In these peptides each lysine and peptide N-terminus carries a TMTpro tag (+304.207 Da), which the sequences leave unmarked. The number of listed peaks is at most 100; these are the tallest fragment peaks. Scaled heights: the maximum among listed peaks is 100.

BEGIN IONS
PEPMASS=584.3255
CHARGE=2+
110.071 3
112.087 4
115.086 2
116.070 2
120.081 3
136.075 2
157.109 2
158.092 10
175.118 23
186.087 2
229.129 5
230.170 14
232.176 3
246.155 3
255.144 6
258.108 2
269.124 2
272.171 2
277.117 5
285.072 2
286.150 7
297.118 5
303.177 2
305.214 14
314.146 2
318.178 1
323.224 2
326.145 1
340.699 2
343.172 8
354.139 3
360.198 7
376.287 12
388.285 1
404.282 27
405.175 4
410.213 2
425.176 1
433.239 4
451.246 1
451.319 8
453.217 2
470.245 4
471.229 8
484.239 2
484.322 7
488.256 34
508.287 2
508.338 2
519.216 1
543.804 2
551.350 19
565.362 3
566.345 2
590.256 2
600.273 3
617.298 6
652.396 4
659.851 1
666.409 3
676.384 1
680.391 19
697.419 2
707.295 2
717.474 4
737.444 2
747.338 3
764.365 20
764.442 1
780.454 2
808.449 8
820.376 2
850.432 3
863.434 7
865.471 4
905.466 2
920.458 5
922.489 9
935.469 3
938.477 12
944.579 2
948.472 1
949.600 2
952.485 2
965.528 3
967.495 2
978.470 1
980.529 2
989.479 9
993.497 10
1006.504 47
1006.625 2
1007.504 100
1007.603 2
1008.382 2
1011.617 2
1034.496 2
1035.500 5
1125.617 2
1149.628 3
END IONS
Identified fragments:
y5+	488.256
b1+	404.282
y1+	175.118
y7+	764.365
b2+	551.350
b3+	680.391
whole tag	305.214
a1+	376.287
y1-NH3+	158.092
b6+	922.489
y5-NH3+	471.229
y4-NH3+	343.172
b4+	808.449
y3-NH3+	286.150
y4+	360.198
y6+	617.298
y2-NH3+	229.129
int. FEQ	405.175
a3+	652.396
immonium R-NH3	112.087
b5+	865.471
y7-NH3+	747.338
y2+	246.155
immonium F	120.081
y6-NH3+	600.273
y3+	303.177
b6-NH3+	905.466
int. QGGA	314.146
int. GGA	186.087
a4+	780.454
y1-H2O+	157.109
Putative peptide: VFEQGGAR
P(correct): 99%
Modifications: only the fixed ones
Chemical formula: C45[13C]7H83N13[15N]2O15
Matched intensity: 44%
Bond coverage: 7 of 7
Measured neutral mass: 1166.636 Da

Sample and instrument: Source species: Mus musculus. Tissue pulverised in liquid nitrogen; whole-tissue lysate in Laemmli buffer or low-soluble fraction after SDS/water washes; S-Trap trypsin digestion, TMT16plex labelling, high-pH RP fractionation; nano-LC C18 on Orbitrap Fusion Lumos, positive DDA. The sample: strain: C57BL/6J; genotype: wild type; mixed in run: ages 6, 15, 24 and 30 months. Protein digestion was performed with trypsin. The experiment used Orbitrap Fusion Lumos as its mass spectrometer.